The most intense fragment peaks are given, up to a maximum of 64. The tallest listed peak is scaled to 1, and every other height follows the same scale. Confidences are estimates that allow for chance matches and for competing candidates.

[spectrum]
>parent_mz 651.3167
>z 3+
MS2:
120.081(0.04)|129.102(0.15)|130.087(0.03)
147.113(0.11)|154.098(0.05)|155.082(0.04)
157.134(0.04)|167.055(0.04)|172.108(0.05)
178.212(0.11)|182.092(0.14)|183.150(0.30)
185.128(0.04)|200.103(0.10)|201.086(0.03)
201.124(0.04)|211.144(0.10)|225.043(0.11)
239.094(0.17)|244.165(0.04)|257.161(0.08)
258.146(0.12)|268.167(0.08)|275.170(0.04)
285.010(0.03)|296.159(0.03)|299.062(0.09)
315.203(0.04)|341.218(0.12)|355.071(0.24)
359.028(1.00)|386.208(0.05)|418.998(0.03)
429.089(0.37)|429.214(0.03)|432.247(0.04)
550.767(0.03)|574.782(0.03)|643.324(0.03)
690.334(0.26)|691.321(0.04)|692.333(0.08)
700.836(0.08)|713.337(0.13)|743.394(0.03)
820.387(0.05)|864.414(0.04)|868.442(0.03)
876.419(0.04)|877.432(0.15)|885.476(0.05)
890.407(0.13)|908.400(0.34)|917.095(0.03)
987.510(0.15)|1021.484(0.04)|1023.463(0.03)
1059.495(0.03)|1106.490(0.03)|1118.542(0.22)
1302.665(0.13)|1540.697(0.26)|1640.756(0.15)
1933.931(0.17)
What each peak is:
  1540.697 y13
  129.102 y1-18
  182.092 b2-18
  713.337 y12^2+
  258.146 y2-17
  147.113 y1
  200.103 b2
  692.333 y6
  700.836 b13-18^2+
  257.161 y2-18
  386.208 y3-17
  172.108 a2
  820.387 y14^2+
  876.419 y8
  120.081 immonium F
  275.170 y2
  296.159 b3-17
  130.087 y1-17
  1059.495 b9-17
Suggested sequence: QAIVDFMRDPSSAMQQK
Probability: 99%
Modifications: none
Formula: C82H134N24O27S2
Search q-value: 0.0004
Protein: Protein disulfide-isomerase A5 (LOC113493919, A0A7E5VHF2)
Location: 254-270
Species: Trichoplusia ni

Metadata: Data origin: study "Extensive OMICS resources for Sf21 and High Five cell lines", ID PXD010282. Species listed for the study: Spodoptera frugiperda and Trichoplusia ni. Sample conditions: strain: High Five; material: cells; extract: tryptic peptides, high pH reversed-phase prefractionated; method: MaxQuant Andromeda peak list, HCD FTMS. Cleaved with trypsin. The peak lists were processed by MaxQuant, which moves fragments of known charge to their 1+ m/z.